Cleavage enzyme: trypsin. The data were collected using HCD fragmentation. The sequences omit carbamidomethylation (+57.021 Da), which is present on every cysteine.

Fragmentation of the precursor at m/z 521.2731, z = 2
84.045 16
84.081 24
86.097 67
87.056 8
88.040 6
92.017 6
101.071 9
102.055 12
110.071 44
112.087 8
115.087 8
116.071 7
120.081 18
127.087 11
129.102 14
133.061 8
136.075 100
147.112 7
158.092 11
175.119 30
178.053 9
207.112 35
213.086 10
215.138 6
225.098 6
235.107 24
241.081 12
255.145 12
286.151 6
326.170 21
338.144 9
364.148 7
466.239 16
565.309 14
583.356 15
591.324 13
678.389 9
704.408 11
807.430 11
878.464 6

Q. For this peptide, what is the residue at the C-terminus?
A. Residue: arginine (R).

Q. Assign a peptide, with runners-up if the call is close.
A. YAELVYAGR
Estimated confidence: 99%

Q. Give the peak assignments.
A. 84.045 (immonium E-H2O), 86.097 (immonium L/I), 102.055 (immonium E), 112.087 (immonium R-NH3), 136.075 (immonium Y), 158.092 (y1-NH3+), 175.119 (y1+), 207.112 (a2+), 235.107 (b2+), 286.151 (y3-NH3+), 364.148 (b3+), 466.239 (y4+), 565.309 (y5+), 678.389 (y6+), 807.430 (y7+), 878.464 (y8+)

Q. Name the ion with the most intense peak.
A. The peak at m/z 136.075 belongs to immonium Y, i.e. the immonium ion of tyrosine.

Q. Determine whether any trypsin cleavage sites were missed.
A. Missed cleavages: none.

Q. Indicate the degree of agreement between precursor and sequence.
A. +2.4 ppm, based on a calculated m/z of 521.2718.